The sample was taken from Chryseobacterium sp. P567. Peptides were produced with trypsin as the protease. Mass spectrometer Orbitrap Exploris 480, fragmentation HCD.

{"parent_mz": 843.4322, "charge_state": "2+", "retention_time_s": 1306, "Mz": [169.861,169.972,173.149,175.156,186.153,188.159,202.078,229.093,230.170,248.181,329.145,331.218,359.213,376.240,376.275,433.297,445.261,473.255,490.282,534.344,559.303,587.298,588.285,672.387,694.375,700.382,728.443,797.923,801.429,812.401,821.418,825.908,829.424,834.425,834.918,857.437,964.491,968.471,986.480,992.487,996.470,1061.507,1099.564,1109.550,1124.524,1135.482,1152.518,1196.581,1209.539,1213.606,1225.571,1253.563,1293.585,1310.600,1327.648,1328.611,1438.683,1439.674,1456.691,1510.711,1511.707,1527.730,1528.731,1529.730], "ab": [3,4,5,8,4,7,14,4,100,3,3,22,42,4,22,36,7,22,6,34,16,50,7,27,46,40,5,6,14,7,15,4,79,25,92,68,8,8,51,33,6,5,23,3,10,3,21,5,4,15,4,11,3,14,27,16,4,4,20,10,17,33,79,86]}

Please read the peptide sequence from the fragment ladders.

The 2+ precursor at m/z 843.4322 corresponds to a neutral mass of 1684.850 Da.

The y ions, taken from the C-terminus, build up from water plus a proton (19.018):
y1 376.275: +357.257 = K(+229.16)
y2 433.297: +57.022 = G
y3 534.344: +101.047 = T
y4 694.375: +160.031 = C(+57.02)
y5 857.437: +163.062 = Y
y6 986.480: +129.043 = E
y7 1099.564: +113.084 = L/I
y8 1213.606: +114.042 = N
y9 1327.648: +114.042 = N
From the last y ion to the intact peptide (MH+): 358.21 = E with the terminal +229.16

The b-ion series, read from the N-terminus, with a start of 1.007 (one proton):
b1 359.213: +358.206 = E with the terminal +229.16
b2 473.255: +114.042 = N
b3 587.298: +114.043 = N
b4 700.382: +113.084 = L/I
b5 829.424: +129.042 = E
b6 992.487: +163.063 = Y
b7 1152.518: +160.031 = C(+57.02)
b8 1253.563: +101.045 = T
Whole peptide (MH+, less water) minus the last b ion: 414.28 = a gap that could be G + K(+229.16)

We match the spectrum to (tmt)-ENNLEYC(cam)TGK(tmt), calculated mass 1684.850 Da. Telling L from I takes more than these masses.

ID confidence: 0.99
Explained peaks: whole tag 230.170 | precursor-NH3^2+ 834.918 | b5 829.424 | y5 857.437 | y6 986.480 | b3 587.298 | y4 694.375 | b1 359.213 | b4 700.382 | y2 433.297 | y3 534.344 | b6 992.487 | y9 1327.648 | a4 672.387 | precursor-H2O^2+ 834.425 | y7 1099.564 | b2 473.255 | y1 376.275 | a1 331.218 | b7 1152.518 | a3 559.303 | y8 1213.606 | a5 801.429 | b8 1253.563 | a7 1124.524 | a6 964.491 | y6-H2O 968.471 | b5-NH3 812.401 | a2 445.261 | y8-NH3 1196.581 | a8 1225.571 | internal NN 229.093 | b7-NH3 1135.482